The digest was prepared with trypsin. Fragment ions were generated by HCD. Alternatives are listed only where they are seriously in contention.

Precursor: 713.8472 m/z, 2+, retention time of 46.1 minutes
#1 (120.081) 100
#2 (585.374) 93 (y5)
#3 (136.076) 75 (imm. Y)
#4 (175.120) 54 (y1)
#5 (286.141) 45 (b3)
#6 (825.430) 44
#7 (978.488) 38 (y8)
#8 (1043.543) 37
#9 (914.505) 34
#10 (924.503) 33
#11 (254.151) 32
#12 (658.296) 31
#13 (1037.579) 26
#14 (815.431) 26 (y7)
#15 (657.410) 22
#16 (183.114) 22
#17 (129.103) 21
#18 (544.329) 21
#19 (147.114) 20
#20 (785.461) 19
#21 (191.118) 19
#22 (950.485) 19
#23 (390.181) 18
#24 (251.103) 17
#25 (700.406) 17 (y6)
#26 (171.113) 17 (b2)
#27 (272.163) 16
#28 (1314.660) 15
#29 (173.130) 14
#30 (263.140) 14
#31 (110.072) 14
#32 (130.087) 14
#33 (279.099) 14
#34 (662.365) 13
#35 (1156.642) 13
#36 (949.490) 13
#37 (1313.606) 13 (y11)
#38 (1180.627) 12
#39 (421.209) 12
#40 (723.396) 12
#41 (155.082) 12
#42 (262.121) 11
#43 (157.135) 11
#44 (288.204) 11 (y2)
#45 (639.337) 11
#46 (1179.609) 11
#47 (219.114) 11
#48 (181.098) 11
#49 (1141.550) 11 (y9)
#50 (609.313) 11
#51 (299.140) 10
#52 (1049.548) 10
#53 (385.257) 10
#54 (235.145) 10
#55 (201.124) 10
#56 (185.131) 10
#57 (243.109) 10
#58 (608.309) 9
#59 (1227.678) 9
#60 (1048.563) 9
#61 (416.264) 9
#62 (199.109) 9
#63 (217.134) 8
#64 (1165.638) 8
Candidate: LGDYYDDPTVLR
Estimated confidence: 99%
Other candidates: none close
Modified residues: none
Chemical formula: C64H95N15O22
Precursor mass error: +1.6 ppm
Matched intensity: 30%
Cleavages seen: 9 of 11
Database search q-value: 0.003
Residues the ladder does not order: P8-V10